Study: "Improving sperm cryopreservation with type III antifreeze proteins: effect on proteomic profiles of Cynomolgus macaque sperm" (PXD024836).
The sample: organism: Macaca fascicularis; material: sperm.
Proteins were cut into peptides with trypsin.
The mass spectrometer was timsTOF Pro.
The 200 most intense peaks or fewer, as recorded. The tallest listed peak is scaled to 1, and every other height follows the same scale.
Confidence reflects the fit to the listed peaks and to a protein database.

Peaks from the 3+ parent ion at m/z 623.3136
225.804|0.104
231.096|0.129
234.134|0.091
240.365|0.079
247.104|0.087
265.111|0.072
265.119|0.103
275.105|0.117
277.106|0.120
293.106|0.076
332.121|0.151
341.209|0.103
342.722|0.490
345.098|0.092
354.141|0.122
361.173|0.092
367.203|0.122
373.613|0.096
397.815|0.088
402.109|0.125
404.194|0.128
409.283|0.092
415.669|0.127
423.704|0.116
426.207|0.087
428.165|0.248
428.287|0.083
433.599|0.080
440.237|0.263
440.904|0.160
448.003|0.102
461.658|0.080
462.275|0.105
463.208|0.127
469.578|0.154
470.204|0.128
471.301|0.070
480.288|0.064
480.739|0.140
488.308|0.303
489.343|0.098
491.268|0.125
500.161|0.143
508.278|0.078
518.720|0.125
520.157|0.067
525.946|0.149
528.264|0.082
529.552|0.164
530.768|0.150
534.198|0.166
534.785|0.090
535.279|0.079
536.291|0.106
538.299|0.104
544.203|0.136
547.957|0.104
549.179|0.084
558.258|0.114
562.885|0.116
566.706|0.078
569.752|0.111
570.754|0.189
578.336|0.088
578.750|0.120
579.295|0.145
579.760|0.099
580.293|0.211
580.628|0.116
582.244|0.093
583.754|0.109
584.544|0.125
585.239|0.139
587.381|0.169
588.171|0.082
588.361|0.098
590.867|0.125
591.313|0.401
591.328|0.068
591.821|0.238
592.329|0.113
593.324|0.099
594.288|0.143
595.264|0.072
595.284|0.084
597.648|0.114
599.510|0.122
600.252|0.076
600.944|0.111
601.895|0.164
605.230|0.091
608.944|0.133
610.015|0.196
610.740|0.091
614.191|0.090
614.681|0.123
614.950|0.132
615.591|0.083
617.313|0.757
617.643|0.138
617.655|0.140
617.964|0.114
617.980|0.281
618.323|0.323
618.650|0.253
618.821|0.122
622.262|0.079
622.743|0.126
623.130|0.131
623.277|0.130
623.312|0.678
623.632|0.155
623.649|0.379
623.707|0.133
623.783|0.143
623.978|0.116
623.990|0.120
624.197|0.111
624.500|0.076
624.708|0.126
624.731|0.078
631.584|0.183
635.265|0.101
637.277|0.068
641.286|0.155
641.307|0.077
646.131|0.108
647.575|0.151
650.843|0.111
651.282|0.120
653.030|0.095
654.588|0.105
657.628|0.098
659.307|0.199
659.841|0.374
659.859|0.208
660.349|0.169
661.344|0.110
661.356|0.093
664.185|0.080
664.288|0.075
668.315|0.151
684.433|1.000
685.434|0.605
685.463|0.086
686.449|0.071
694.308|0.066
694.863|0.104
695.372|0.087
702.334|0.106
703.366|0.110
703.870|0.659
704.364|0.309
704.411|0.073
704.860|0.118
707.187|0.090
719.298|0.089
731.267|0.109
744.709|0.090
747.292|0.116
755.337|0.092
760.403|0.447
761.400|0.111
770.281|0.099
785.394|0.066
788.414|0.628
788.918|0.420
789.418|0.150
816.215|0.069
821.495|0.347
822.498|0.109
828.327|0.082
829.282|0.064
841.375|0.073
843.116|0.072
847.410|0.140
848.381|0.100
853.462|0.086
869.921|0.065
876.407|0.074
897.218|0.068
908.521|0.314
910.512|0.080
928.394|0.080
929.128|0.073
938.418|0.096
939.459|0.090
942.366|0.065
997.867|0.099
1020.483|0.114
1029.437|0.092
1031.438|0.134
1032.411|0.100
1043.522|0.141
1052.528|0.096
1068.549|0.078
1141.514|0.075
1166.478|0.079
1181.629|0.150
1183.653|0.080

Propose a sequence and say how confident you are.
{"EYGLSHIC(+57.02)SHPVLVTR": 0.99}

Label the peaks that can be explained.
a2 265.12 | b2-H2O 275.11 | b2 293.11 | b3-H2O 332.12 | y6^2+ 342.72 | b4 463.21 | y4 488.31 | y14^3+ 525.95 | y9^2+ 534.79 | b10-H2O^2+ 583.75 | y5 587.38 | y10^2+ 591.31 | prec-H2O^3+ 617.31 | prec-H2O^3+ M+1 617.64 | prec-H2O^3+ M+2 617.98 | prec^3+ 623.31 | prec^3+ M+1 623.65 | prec^3+ M+2 623.98 | b11^2+ 641.29 | y11-H2O^2+ 650.84 | y11^2+ 659.86 | y6 684.43 | y6 M+1 685.43 | y12-NH3^2+ 694.86 | y12^2+ 703.37 | y14^2+ 788.41 | y14^2+ M+1 788.92 | y14^2+ M+2 789.42 | y7 821.50 | y7 M+1 822.50 | b15^2+ 847.41 | y8 908.52 | b9-H2O 1029.44 | y9 1068.55 | b10-H2O 1166.48 | y10 1181.63